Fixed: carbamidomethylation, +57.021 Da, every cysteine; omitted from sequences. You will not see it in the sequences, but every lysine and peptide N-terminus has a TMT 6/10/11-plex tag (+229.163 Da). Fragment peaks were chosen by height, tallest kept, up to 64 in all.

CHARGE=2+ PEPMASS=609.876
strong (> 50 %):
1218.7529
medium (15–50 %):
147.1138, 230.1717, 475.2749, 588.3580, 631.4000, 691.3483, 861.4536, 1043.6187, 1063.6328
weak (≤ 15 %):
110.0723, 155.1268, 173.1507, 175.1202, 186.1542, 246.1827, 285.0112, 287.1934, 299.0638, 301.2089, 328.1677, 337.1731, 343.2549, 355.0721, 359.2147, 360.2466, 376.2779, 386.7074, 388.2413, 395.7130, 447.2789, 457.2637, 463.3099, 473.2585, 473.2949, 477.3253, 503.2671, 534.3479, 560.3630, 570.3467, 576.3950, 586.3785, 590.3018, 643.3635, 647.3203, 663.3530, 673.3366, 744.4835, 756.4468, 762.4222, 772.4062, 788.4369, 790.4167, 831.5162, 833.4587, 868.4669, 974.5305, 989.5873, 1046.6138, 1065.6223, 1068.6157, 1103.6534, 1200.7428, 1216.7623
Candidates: {"GTSIPASK": "very high"}
Molecular formula: C48[13C]8H97N11[15N]2O16; From protein: ABC-type transporter, periplasmic component: HAAT family (livK2, Q0K7B6); Protein positions: 130-137; Measured neutral mass: 1217.737 Da; Order taken from the database: none
Annotated peaks: 376.2779 [y1], 463.3099 [y2], 534.3479 [y3], 631.4000 [y4], 744.4835 [y5], 831.5162 [y6], 287.1934 [b1], 388.2413 [b2], 475.2749 [b3], 588.3580 [b4], 756.4468 [b6], 457.2637 [b3-H2O], 570.3467 [b4-H2O], 360.2466 [a2], 447.2789 [a3], 560.3630 [a4], 1218.7529 [precursor], 230.1717 [whole tag]

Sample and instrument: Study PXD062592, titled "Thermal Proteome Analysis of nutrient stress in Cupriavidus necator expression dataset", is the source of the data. The origin of the sample is Cupriavidus necator H16. Sample details: strain: H16; material: cells. Peptides were generated by digestion with trypsin. The instrument used was Q Exactive. The peak lists were processed by MaxQuant, which moves fragments of known charge to their 1+ m/z.